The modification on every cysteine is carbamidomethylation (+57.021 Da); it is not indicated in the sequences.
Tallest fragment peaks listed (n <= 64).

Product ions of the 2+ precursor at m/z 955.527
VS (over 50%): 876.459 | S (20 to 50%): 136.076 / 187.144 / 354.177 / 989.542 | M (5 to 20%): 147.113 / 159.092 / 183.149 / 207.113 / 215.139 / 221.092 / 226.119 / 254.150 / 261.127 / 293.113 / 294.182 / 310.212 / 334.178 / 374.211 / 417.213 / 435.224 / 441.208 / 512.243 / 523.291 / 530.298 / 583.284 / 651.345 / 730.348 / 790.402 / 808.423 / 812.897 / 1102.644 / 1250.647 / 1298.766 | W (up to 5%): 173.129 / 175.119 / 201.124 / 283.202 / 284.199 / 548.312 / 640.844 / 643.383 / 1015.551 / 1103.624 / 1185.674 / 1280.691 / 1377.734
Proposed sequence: TLYGLLM[+15.9949]LLPQQSAAFK
Conf.: near certain, 99%
PTMs: oxidation on M7; Calculated mass: 1909.0383 Da; Bond coverage: 10 of 16; Stretches of unproven order: T1-L2, Y3-G4, L6-M7, P10-Q11, S13-A15
Peak annotations:
m/z 136.076: imm(Y)
m/z 147.113: y1
m/z 187.144: a2
m/z 215.139: b2
m/z 221.092: int YG
m/z 226.119: int PQ
m/z 261.127: int LM[+15.9949]
m/z 284.199: int GLL
m/z 294.182: y2
m/z 334.178: int LYG
m/z 354.177: int PQQ
m/z 374.211: int LLM[+15.9949]
m/z 417.213: b4-H2O
m/z 435.224: b4
m/z 441.208: int PQQS
m/z 512.243: int PQQSA
m/z 523.291: y5
m/z 530.298: b5-H2O
m/z 548.312: b5
m/z 583.284: int PQQSAA
m/z 643.383: b6-H2O
m/z 651.345: y6
m/z 808.423: b7
m/z 876.459: y8
m/z 989.542: y9

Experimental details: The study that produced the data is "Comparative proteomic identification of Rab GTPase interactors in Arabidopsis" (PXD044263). The analysed material came from Arabidopsis thaliana. The protease here was trypsin. The instrument was Q Exactive.